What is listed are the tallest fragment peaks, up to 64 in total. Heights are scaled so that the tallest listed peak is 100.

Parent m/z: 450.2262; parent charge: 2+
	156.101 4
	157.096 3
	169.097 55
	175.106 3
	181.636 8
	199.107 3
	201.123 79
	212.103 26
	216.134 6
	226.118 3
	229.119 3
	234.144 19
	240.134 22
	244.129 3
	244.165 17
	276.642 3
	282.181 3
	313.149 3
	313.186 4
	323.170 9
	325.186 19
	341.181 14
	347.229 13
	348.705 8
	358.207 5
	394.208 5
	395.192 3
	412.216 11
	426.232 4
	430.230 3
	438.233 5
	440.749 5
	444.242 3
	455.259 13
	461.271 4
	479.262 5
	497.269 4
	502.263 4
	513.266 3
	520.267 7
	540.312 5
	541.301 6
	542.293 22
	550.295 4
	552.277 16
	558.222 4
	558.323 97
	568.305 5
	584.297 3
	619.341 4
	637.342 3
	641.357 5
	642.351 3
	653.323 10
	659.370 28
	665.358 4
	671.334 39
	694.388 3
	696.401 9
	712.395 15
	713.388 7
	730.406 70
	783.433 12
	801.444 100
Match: DIESPNPK (prob. 0.99)
Mods: none | Monoisotopic mass: 898.4396 Da | Error: -2.0 ppm | Bond coverage: 5 of 7 | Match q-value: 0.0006 | Protein: Regulator of V-ATPase in vacuolar membrane protein 1 (RAV1, P47104) | Precursor neutral mass: 898.438 Da | Stretches of unproven order: D1-I2, P7-K8
Matched peaks:
244.165 y2
358.207 y3
455.259 y4
542.293 y5
671.334 y6
229.119 b2
341.181 y3-17
438.233 y4-17
653.323 y6-18
201.123 a2

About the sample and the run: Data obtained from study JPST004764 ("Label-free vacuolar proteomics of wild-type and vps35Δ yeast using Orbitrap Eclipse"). The sample under study is from Saccharomyces cerevisiae. Digested with trypsin. The measurements used Orbitrap Eclipse as the mass spectrometer and HCD for fragmentation.